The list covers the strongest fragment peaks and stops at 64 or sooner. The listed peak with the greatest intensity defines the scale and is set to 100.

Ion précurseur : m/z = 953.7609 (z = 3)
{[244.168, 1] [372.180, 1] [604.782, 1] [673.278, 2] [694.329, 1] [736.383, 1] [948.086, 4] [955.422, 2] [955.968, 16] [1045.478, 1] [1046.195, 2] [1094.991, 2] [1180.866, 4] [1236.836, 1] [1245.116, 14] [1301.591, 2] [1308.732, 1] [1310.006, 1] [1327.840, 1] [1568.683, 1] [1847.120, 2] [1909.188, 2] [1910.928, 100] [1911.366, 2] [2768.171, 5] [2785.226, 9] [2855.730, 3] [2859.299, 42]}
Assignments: no assignments
Proposed peptide: unidentified
Observed mass: 2858.261 Da

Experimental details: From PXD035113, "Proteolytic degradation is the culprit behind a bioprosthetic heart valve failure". The biological material was derived from Homo sapiens. The protease used was trypsin. The instrument in this experiment was maXis.